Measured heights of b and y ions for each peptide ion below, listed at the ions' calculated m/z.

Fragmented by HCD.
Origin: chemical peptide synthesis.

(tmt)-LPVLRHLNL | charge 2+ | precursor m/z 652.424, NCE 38
246.145/2.0 y2
343.254/82.0 b1
404.784/9.0 b5^2
440.307/2.0 b2
473.313/7.0 b6^2
481.301/3.0 y8^2
496.288/10.0 y4
529.855/9.0 b7^2
539.375/11.0 b3
586.877/14.0 b8^2
765.473/4.0 y6
808.561/3.0 b5
864.541/2.0 y7
961.594/100.0 y8

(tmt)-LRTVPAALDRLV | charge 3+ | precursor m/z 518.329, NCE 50
118.086/12.2 y1
231.170/20.7 y2
250.181/100.0 b2^2
300.705/35.4 b3^2
343.254/64.6 b1
350.239/20.7 b4^2
387.271/90.2 y3
398.766/34.2 b5^2
434.284/76.8 b6^2
469.803/61.0 b7^2
499.355/14.6 b2
502.298/19.5 y4
526.345/13.4 b8^2
583.858/34.2 b9^2
600.403/9.8 b3
615.382/18.3 y5
686.420/36.6 y6
699.471/9.8 b4
757.457/43.9 y7
854.509/47.6 y8
867.561/18.3 b6
938.598/18.3 b7
953.578/6.1 y9
1054.625/3.7 y10
1166.709/2.4 b9

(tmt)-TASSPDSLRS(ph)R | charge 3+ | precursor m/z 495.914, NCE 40
175.119/100.0 y1
331.218/40.0 b1
402.255/48.0 b2
489.287/88.0 b3
576.319/90.0 b4
788.399/60.0 b6

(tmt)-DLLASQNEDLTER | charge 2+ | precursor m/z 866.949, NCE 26
175.119/47.0 y1
304.162/4.0 y2
345.197/55.0 b1
405.209/9.0 y3
458.281/45.0 b2
518.293/100.0 y4
571.365/64.0 b3
633.320/21.0 y5
642.402/49.0 b4
729.434/14.0 b5
762.363/5.0 y6
857.493/15.0 b6
876.406/10.0 y7
971.536/7.0 b7
1004.464/8.0 y8
1091.496/32.0 y9
1100.578/15.0 b8
1162.533/45.0 y10
1215.605/56.0 b9
1275.618/24.0 y11
1328.690/9.0 b10
1388.702/24.0 y12
1429.737/5.0 b11
1558.780/14.0 b12

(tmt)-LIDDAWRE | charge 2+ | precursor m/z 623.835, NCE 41
148.060/4.0 y1
281.143/2.0 y4^2
304.162/10.0 y2
343.254/43.0 b1
456.338/16.0 b2
490.241/7.0 y3
550.309/3.0 b7^2
561.278/71.0 y4
571.365/34.0 b3
676.305/34.0 y5
686.392/100.0 b4
757.429/35.0 b5
791.332/6.0 y6
904.416/8.0 y7
943.509/6.0 b6